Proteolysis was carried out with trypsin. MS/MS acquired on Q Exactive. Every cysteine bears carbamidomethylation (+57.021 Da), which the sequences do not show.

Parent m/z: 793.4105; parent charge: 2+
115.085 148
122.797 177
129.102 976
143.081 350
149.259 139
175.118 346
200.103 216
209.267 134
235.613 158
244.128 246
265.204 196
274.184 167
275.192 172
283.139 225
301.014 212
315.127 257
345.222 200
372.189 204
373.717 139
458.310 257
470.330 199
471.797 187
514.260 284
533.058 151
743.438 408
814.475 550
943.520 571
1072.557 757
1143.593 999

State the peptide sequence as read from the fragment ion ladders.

From precursor m/z 793.4105 and charge 2+, the neutral mass comes to 1584.806 Da.

The y series is read from the C-terminus and starts from water plus a proton (19.018):
y1 175.118: +156.100 = R
y2 274.184: +99.066 = V
y3 345.222: +71.038 = A
y4 458.310: +113.088 = L/I
y ion 743.438: +285.128 = a gap that may be E + R, or V + W (this step gives no order)
y ion 814.475: +71.037 = A
y ion 943.520: +129.045 = E
y ion 1072.557: +129.037 = E
y ion 1143.593: +71.036 = A
Step from the final y ion to the whole peptide (MH+): 442.22 = a gap (residues unknown)

Reading from the N-terminal end, the b series starts at a proton (1.007):
b2 143.081: +142.074 = perhaps A + A
b3 200.103: +57.022 = G
b4 315.127: +115.024 = D
b6 514.260: +199.133 = a gap that may be A + K (this step gives no order)

Joining the ladders at b 315.127 and y 1143.593: 128.10 = K

What the steps support is [142.074]GDKAEEA[285.128]LAVR; they leave the rest open. L is written for L/I.

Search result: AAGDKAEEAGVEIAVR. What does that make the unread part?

142.074: AA, 142.074 by calculation
285.128: GVE, 285.132 by calculation
Peptide mass: 1584.811 Da (calculated).

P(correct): 0.99
Assigned peaks: 175.118 = y1+, 274.184 = y2+, 345.222 = y3+, 458.310 = y4+, 743.438 = y7+, 814.475 = y8+, 943.520 = y9+, 1072.557 = y10+, 1143.593 = y11+, 143.081 = b2+, 200.103 = b3+, 315.127 = b4+, 514.260 = b6+, 115.085 = a2+, 244.128 = internal DK